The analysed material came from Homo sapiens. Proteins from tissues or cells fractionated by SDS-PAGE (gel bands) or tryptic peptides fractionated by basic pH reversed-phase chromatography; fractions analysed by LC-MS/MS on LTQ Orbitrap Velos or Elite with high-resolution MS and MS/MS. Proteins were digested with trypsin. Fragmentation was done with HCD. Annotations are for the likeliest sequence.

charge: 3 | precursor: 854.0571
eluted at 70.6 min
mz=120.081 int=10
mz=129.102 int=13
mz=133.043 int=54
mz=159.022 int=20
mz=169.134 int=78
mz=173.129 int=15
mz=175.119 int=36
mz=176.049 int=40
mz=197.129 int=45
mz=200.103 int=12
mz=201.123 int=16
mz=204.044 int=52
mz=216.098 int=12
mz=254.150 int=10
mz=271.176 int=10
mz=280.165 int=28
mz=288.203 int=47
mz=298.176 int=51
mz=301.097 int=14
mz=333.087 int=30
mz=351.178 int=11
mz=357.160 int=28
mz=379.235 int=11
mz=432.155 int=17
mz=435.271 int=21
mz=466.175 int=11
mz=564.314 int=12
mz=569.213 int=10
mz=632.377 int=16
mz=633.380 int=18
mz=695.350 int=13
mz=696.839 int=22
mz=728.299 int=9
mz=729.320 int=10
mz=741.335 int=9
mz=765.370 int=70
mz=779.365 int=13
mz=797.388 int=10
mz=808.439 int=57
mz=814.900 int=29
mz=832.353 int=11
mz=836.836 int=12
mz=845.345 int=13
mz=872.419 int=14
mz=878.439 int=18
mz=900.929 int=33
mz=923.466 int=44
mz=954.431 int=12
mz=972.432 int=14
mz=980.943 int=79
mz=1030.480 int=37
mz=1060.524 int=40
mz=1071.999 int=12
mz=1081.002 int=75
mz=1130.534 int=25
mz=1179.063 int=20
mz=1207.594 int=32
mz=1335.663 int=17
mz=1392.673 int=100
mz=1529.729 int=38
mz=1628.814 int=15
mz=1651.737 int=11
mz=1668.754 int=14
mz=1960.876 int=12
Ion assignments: 120.081 [immonium F], 133.043 [immonium C(cam)], 169.134 [PV-CO internal], 173.129 [VT-CO internal], 175.119 [y1], 176.049 [a1], 197.129 [PV internal], 201.123 [VT internal], 204.044 [b1], 280.165 [PVT-H2O internal], 298.176 [PVT internal], 301.097 [b2], 333.087 [C(cam)GD internal], 432.155 [VC(cam)GD internal], 435.271 [y3], 564.314 [y4], 695.350 [y5], 696.839 [y11++], 765.370 [y12++], 808.439 [y6], 814.900 [y13++], 872.419 [y14++], 900.929 [y15++], 923.466 [y7], 972.432 [y16-NH3++], 980.943 [y16++], 1030.480 [y17++], 1060.524 [y8], 1071.999 [y18-H2O++], 1081.002 [y18++], 1130.534 [y19++], 1179.063 [y20++], 1207.594 [y9], 1335.663 [y10], 1392.673 [y11], 1529.729 [y12], 1628.814 [y13], 1960.876 [y16]
Likeliest peptide: (carb)-C(cam)PVTVC(cam)GDVHGQFHDLMELFR
Conf.: 0.99
Modifications: carbamylation on the N-terminus, carbamidomethylation on C1 and carbamidomethylation on C6 | Elemental formula: C110H166N32O33S3 | Calculated mass: 2559.1457 Da | Share of listed intensity explained: 78% | Backbone bonds with an ion: 19 of 20 | Neutral mass: 2559.149 Da | Stretches of unproven order: L19-F20